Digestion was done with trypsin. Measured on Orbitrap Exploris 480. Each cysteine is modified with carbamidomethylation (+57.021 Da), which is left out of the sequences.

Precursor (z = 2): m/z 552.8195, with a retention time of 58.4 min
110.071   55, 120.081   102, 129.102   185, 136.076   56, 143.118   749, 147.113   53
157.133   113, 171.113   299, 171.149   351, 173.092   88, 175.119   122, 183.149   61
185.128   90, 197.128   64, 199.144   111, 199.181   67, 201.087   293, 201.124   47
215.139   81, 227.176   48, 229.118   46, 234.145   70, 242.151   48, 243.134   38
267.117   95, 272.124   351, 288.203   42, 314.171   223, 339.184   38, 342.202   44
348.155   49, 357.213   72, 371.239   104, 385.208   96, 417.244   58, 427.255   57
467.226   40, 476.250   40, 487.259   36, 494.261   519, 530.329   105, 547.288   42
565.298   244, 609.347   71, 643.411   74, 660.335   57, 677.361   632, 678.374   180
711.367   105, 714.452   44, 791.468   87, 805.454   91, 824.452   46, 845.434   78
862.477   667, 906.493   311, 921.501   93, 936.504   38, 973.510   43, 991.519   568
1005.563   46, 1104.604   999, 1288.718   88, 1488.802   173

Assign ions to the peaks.
147.113 y1
234.145 y2
494.261 y4
565.298 y5
791.468 y7
906.493 y8
1005.563 y9
199.144 b2
314.171 b3
427.255 b4
129.102 y1-H2O
476.250 y4-H2O
547.288 y5-H2O
171.149 a2
342.202 internal DLI
348.155 internal PYS
136.076 imm. Y

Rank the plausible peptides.
VVDLIAPYSK (prob. 99%)
Further peaks fit a co-eluting peptide: AVAEAILEGKPLYER/3 at m/z 553.64, with b2 171.113, y1 175.119, b3 242.151, y3 467.226, y5 677.361, y6 805.454, y7 862.477, y8 991.519, y9 1104.604, y11 1288.718, y13 1488.802